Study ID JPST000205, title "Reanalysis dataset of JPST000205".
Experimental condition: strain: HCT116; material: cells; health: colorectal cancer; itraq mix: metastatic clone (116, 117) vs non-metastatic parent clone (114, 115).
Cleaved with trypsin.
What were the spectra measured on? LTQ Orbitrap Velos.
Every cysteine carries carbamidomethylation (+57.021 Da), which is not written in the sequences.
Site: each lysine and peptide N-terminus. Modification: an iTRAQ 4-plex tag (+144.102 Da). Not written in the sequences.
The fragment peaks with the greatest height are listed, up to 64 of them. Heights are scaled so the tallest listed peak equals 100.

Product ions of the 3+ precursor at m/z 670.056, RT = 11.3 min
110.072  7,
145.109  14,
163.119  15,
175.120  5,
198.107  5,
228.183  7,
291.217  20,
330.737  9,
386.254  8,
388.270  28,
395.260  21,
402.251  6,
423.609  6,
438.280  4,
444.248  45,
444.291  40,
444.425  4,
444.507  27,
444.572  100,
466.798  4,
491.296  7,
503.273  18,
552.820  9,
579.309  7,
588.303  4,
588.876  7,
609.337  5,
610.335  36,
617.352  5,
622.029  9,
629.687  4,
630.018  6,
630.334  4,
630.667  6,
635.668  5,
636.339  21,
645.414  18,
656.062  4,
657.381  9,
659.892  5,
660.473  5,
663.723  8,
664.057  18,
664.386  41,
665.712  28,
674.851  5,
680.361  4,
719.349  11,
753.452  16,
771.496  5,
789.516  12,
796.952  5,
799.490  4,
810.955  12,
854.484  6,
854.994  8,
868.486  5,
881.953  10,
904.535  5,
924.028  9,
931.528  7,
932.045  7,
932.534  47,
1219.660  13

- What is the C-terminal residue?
  It is lysine (K).

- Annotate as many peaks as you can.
  y1 +K at 291.217, y2 +P at 388.270, y3 +K at 660.473, y3++ at 330.737, y4 +E at 789.516, y4++ at 395.260, y5 +D at 904.535, y6++ +K at 588.876, y7++ +L at 645.414, y9++ +SE at 753.452, y11++ +SD at 854.484, b3 +RSD at 503.273, b5 +SE at 719.349, b7++ +LK at 552.820, b8 +D at 1219.660, b8++ at 610.335, b9++ +E at 674.851, b10++ +K at 810.955, y4-H2O at 771.496, y4-H2O++ at 386.254, p-H2O+++ at 664.057, p-NH3+++ at 664.386, cleaved tag at 145.109

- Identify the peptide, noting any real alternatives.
  RSDSELKDEKPK
Match confidence: 99%
Competing matches: -